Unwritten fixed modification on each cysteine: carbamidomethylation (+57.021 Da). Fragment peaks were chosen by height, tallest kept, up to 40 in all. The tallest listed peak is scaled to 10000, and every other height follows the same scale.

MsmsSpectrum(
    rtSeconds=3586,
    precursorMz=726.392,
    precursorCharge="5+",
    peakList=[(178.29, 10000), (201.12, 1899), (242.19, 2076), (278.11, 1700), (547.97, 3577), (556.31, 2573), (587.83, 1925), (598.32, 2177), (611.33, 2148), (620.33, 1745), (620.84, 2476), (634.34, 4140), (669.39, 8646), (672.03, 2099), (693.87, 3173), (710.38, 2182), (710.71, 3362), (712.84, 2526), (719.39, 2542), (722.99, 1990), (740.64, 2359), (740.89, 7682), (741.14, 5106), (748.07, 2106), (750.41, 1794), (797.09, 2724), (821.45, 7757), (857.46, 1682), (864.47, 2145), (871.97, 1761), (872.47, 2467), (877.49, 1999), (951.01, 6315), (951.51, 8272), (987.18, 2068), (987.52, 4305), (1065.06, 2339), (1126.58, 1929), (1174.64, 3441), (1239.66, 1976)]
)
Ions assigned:
547.97 y15+++
556.31 b5
587.83 y10++
611.33 b12-H2O++
620.33 b12++
620.84 b12++ 13C
634.34 y18+++
669.39 b6
672.03 y19+++
693.87 b13++
710.38 y20+++
710.71 y20+++ 13C
722.99 precursor-NH3^5
748.07 y21+++
750.41 b14++
797.09 y22+++
821.45 y15++
864.47 b16++
871.97 y16++
872.47 y16++ 13C
951.01 y18++
951.51 y18++ 13C
987.18 y28+++
987.52 y28+++ 13C
1065.06 y20++
1126.58 b11
1174.64 y10
1239.66 b12
Candidate: KVAEQIPN[Deamidated]GSTLFIDIGTTPEAVAHALLNHSNLR
Reliability: likely

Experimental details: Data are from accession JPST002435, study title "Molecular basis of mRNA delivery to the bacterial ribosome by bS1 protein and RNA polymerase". Species: Escherichia coli. Sample details: fraction: peptide SEC fraction 6. Proteins were cut into peptides with trypsin. Acquired on Orbitrap Fusion Lumos with HCD.